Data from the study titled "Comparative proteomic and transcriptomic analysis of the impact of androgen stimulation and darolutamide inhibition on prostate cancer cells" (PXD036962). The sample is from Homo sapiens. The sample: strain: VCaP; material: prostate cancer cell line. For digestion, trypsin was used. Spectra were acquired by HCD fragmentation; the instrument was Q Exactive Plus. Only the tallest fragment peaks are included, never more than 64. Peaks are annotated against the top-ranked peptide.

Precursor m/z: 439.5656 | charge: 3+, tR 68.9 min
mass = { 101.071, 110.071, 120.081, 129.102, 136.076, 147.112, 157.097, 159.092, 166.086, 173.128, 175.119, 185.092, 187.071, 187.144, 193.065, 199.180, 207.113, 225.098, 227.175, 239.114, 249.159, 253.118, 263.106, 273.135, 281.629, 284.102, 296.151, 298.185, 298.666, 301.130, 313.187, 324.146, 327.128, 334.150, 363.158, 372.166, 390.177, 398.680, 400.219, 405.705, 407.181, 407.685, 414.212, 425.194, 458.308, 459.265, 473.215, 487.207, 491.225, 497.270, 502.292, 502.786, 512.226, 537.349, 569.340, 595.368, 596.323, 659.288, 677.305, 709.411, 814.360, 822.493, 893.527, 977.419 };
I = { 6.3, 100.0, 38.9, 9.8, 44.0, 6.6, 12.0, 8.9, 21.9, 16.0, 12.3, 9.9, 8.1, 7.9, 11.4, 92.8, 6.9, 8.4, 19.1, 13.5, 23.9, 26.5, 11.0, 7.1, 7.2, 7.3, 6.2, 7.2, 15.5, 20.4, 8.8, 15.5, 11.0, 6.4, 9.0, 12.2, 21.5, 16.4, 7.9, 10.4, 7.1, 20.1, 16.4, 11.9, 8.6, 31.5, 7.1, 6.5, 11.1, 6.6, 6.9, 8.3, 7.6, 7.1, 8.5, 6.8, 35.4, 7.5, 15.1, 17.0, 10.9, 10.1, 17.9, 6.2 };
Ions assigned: H immonium 110.071, a2 199.180, Y immonium 136.076, F immonium 120.081, y2 253.118, y1 166.086, y3 390.177, internal YH 301.130, y6++ 407.685, b2 227.175, internal LYH 414.212, y6-H2O++ 398.680, internal HW 324.146, y5 677.305, internal TH 239.114, y3-H2O 372.166, internal HWT 425.194, y4 491.225, y6 814.360, W immonium 159.092, internal HS 225.098, internal WTHS 512.226, y5-H2O 659.288, internal HWT-H2O 407.181, internal YH-CO 273.135, y4-H2O 473.215, internal YHW 487.207, internal HW-CO 296.151, y7 977.419
Best candidate: LILYHWTHSF
ID confidence: very strong
Other possibilities: none close
Molecular formula: C66H89N15O14
Calculated monoisotopic mass: 1315.6713 Da
Precursor mass error: +2.8 ppm
Termini: one end was not made by the enzyme